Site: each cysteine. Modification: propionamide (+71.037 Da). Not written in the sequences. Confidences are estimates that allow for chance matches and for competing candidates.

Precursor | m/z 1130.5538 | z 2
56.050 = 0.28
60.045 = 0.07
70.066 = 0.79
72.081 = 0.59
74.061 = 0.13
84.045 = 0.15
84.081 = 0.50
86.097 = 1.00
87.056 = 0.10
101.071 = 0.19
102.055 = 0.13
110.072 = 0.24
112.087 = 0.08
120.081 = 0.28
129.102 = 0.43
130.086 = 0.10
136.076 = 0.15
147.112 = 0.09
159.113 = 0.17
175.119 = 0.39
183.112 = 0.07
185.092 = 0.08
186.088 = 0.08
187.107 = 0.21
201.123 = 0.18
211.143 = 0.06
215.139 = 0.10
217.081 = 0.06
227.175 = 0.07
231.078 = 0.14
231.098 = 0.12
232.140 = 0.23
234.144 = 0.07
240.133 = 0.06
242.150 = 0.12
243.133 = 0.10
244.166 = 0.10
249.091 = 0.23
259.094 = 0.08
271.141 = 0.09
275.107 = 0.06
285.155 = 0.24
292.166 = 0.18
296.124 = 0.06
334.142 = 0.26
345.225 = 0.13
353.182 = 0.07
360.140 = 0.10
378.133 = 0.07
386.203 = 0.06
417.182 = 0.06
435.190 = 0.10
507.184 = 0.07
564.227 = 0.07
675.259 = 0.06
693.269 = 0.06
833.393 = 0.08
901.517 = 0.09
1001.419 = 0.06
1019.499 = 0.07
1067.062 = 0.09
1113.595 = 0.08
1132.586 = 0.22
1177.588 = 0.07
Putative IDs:
- SVM(ox)TEEYKVPDGM(ox)VGFIIGR, probability 90%
PTMs: oxidation on M3 and oxidation on M13; Theoretical neutral mass: 2259.0915 Da; Cleavages seen: 9 of 19; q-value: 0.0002; Protein's organism: Homo sapiens; Observed mass: 2259.093 Da; Order not fixed by the main ion series: S1-V2, Y7-V9, P10-I17
Ion assignments: [(86.097, "L/I immonium"), (70.066, "P immonium"), (72.081, "V immonium"), (84.081, "K-NH3 immonium"), (175.119, "y1+"), (120.081, "F immonium"), (334.142, "b3+"), (232.140, "y2+"), (249.091, "internal M(ox)T"), (187.107, "b2+"), (292.166, "internal YK"), (159.113, "a2+"), (84.045, "E-H2O immonium"), (136.076, "Y immonium"), (231.078, "internal M(ox)T-H2O"), (102.055, "E immonium"), (74.061, "T immonium"), (345.225, "y3+"), (231.098, "internal TE"), (360.140, "internal TEE"), (435.190, "b4+"), (901.517, "y9-CH4SO+"), (259.094, "internal EE"), (1113.595, "y11-CH4SO+"), (112.087, "R-NH3 immonium"), (1177.588, "y11+"), (1019.499, "b9-CH4SO+"), (564.227, "b5+"), (378.133, "internal M(ox)TE"), (227.175, "internal II"), (60.045, "a1+"), (693.269, "b6+"), (675.259, "b6-H2O+"), (417.182, "b4-H2O+")]

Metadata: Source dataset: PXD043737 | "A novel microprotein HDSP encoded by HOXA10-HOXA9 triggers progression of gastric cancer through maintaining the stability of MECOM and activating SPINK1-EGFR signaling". This sample is of Homo sapiens origin. The peptides result from digestion with trypsin. Fragment spectra were generated by HCD and measured on Q Exactive HF.